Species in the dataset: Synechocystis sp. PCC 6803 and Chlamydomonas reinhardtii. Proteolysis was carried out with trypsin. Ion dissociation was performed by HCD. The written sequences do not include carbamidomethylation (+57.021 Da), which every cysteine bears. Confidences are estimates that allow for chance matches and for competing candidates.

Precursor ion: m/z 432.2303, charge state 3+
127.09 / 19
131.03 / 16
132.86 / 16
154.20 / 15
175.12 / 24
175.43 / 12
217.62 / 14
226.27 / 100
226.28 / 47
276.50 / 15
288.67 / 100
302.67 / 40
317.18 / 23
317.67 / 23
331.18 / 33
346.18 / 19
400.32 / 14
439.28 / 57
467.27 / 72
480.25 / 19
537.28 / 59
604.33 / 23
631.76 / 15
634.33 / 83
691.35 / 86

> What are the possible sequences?
GRGPVHGPGGFTR (0.99)

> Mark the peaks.
175.12 y1
302.67 b6^2
317.67 y6^2
331.18 b7^2
346.18 y7^2
439.28 a5
467.27 b5
480.25 y4
537.28 y5
604.33 b6
634.33 y6
691.35 y7

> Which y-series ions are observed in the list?
y1, y4, y5, y6 and y7.

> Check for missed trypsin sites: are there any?
Yes, 1; the enzyme did not cut after R2.